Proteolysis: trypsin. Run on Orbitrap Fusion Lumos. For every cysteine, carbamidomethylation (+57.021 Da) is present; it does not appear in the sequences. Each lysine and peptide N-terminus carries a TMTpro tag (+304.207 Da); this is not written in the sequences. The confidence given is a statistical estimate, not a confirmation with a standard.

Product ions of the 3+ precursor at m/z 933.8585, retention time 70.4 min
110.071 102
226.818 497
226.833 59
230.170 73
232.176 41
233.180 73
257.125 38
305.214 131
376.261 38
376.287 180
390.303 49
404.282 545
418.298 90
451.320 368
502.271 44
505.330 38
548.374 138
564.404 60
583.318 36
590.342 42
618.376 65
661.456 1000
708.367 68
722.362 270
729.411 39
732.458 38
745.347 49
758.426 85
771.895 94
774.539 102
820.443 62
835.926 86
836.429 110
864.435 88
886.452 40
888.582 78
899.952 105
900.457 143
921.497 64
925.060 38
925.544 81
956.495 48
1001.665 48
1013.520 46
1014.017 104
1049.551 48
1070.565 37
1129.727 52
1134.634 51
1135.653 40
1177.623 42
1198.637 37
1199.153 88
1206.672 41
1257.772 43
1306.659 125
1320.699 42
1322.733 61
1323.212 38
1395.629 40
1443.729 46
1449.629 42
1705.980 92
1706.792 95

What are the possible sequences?
VPEQYQQEHVQGAINIPLK (0.99)

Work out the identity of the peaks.
661.456 y3 | 404.282 b1 | 451.320 y1 | 722.362 b9^2+ | 376.287 a1 | 900.457 b13^2+ 13C | 305.214 tag ion | 1306.659 b8 | 836.429 b11^2+ 13C | 899.952 b13^2+ | 1014.017 b15^2+ 13C | 110.071 H immonium | 774.539 y4 | 771.895 b10^2+ | 864.435 b12^2+ | 835.926 b11^2+ | 888.582 y5 | 921.497 b5 | 564.404 y2 | 1129.727 y8 | 956.495 b14^2+ | 1049.551 b6 | 1001.665 y6 | 1443.729 b9 | 1013.520 b15^2+ | 1257.772 y9 | 1177.623 b7 | 257.125 int. QQ | 1198.637 y18^2+